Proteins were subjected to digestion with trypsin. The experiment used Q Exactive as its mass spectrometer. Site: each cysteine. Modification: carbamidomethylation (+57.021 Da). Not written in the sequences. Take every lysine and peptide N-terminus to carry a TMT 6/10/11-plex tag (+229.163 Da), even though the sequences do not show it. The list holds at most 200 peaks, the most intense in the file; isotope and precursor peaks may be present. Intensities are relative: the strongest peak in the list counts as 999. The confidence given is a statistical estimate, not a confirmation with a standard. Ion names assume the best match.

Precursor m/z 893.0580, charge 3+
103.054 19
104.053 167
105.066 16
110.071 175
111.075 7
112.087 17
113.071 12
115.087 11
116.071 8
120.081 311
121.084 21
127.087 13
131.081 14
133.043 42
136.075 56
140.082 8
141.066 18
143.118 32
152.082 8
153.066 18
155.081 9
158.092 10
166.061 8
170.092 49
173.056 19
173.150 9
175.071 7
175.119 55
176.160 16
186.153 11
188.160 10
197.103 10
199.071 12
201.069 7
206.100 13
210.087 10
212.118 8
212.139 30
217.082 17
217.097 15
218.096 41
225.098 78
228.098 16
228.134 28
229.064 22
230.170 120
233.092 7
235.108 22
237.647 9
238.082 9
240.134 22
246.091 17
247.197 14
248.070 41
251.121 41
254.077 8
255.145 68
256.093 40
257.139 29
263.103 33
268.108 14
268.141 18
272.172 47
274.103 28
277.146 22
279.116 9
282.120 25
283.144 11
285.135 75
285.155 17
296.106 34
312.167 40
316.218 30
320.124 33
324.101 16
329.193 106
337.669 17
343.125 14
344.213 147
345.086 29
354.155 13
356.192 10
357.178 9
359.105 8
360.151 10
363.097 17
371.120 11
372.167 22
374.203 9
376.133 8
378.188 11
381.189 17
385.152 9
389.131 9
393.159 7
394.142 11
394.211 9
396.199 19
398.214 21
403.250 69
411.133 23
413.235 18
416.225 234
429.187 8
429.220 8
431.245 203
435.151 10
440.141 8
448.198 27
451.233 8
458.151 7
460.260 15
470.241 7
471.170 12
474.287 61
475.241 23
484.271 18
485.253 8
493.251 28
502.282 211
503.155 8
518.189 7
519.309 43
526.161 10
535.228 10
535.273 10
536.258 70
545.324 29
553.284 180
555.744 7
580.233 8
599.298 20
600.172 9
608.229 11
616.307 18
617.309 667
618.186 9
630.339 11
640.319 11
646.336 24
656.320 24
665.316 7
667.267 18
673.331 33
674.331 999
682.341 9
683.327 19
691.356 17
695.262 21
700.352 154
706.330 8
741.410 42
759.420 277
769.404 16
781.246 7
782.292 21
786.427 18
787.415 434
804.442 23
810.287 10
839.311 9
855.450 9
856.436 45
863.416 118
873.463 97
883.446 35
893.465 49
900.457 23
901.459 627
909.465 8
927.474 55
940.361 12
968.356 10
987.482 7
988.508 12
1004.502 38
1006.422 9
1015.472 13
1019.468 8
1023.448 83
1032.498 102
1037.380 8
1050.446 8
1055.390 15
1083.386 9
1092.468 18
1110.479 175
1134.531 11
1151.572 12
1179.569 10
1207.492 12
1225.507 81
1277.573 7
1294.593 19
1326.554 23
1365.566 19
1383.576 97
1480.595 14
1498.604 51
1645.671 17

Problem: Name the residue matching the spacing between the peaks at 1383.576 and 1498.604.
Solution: The distance between the peaks is 115.028, which fits the residue mass of aspartate (D), 115.027.

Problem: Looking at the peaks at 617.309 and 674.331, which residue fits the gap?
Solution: The step is 57.022; glycine (G) has residue mass 57.021 and matches it.

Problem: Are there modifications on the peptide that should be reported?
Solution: No.

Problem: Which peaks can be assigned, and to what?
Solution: 175.119 y1 +R, 272.172 y2 +P, 329.193 y3 +G, 416.225 y4 +S, 553.284 y5 +H, 277.146 y5++, 700.352 y6 +F, 863.416 y7 +Y, 1023.448 y8 +C, 1110.479 y9 +S, 555.744 y9++, 1225.507 y10 +D, 1326.554 y11 +T, 1383.576 y12 +G, 1498.604 y13 +D, 1645.671 y14 +F, 344.213 b1 +N, 431.245 b2 +S, 502.282 b3 +A, 617.309 b4 +D, 674.331 b5 +G, 787.415 b6 +L, 901.459 b7 +N, 1032.498 b8 +M, 1179.569 b9 +F, 1294.593 b10 +D, 158.092 y1-NH3, 255.145 y2-NH3, 312.167 y3-NH3, 398.214 y4-H2O, 535.273 y5-H2O, 536.258 y5-NH3, 268.141 y5-H2O++, 682.341 y6-H2O, 683.327 y6-NH3, 1006.422 y8-NH3, 1092.468 y9-H2O, 1207.492 y10-H2O, 1365.566 y12-H2O, 1480.595 y13-H2O, 413.235 b2-H2O, 484.271 b3-H2O, 485.253 b3-NH3, 599.298 b4-H2O, 656.320 b5-H2O, 769.404 b6-H2O, 883.446 b7-H2O, 1015.472 b8-NH3, 1277.573 b10-NH3, 316.218 a1, 403.250 a2, 474.287 a3, 646.336 a5, 759.420 a6, 873.463 a7, 1004.502 a8, 1151.572 a9, 127.087 internal GP-CO, 155.081 internal GP, 173.056 internal DG, 197.103 internal HS-CO, 199.071 internal TD-H2O, 217.082 internal TD, 218.096 internal NM-CO, 225.098 internal HS, 228.134 internal LN, 235.108 internal FD-CO, 246.091 internal NM, 248.070 internal SC, 251.121 internal MF-CO, 256.093 internal SAD-H2O, 257.139 internal FH-CO, 263.103 internal FD, 274.103 internal SAD, 279.116 internal MF, 282.120 internal HSG, 285.135 internal FH, 285.155 internal GLN, 296.106 internal CY-CO, 320.124 internal FDG, 324.101 internal CY, 345.086 internal DSC-H2O, 354.155 internal FHS-H2O, 357.178 internal ADGL, 363.097 internal DSC, 372.167 internal FHS, 389.131 internal DGTD, 393.159 internal NMF, 394.142 internal MFD, 411.133 internal SCY, 429.187 internal FHSG, 448.198 internal YFH, 471.170 internal CYF, 526.161 internal DSCY, 535.228 internal YFHS, 608.229 internal CYFH, 104.053 immonium M, 110.071 immonium H, 112.087 immonium R-NH3, 120.081 immonium F, 133.043 immonium C(cam), 136.075 immonium Y, 230.170 whole tag, 111.075 immonium H 13C, 121.084 immonium F 13C

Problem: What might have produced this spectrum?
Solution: NSADGLNMFDGTDSCYFHSGPR, probability 99%

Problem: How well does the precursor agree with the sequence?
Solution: Referenced to the computed m/z of 893.0585, the error is -0.5 ppm.

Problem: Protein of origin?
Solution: 1,4-alpha-glucan-branching enzyme (GBE1, Q04446), residues 295 to 316.